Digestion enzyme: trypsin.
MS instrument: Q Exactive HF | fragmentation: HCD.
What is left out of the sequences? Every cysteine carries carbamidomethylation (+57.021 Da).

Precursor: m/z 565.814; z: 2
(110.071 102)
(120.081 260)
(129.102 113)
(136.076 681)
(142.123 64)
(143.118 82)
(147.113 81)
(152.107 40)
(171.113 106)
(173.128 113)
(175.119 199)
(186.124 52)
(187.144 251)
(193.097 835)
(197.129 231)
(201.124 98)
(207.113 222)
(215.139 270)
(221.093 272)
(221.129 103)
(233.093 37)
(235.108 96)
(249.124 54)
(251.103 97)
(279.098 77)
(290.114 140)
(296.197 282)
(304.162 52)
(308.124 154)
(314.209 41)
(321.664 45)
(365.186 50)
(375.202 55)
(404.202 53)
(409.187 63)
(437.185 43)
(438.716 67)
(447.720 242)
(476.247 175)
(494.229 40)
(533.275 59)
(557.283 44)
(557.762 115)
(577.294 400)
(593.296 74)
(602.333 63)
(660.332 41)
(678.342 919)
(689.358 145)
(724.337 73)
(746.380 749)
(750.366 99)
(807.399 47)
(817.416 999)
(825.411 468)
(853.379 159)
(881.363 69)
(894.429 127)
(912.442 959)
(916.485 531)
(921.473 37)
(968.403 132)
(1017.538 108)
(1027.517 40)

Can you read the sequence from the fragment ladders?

The precursor is at m/z 565.814, its charge is 2+, and its neutral mass is 1129.613 Da.

With water plus a proton (19.018) as the starting point, the y ladder from the C-terminus reads:
y1 175.119: +156.101 = R
y2 304.162: +129.043 = E
y(n) 689.358: +385.196 = an open gap
y(n) 746.380: +57.022 = G
y(n) 817.416: +71.036 = A
y(n) 916.485: +99.069 = V
y(n) 1017.538: +101.053 = T
What is left from the last y ion to MH+: 113.08 = L/I

b series | from N-terminus | start H+ (1.007):
b2 215.139: +214.132 = possibly L/I + T
b3 314.209: +99.070 = V

These steps get as far as LTVAG(385.196 Da)ER, leaving the gaps open. Each L may be isoleucine.

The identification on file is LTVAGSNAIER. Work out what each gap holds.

Gap 385.196 -> SNAI (385.196)
The peptide's calculated mass is 1129.609 Da.

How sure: firm
Assignments: y1 at 175.119, y2 at 304.162, y6 at 689.358, y7 at 746.380, y8 at 817.416, y9 at 916.485, y10 at 1017.538, b2 at 215.139, b3 at 314.209, b2-H2O at 197.129, b3-H2O at 296.197, a2 at 187.144
Another precursor seems to contribute: YDEMVESMK, charge 2, m/z 566.24; its peaks: y1 at 147.113, b2 at 279.098, y3 at 365.186, y4 at 494.229, y5 at 593.296, y6 at 724.337, y7 at 853.379, y8 at 968.403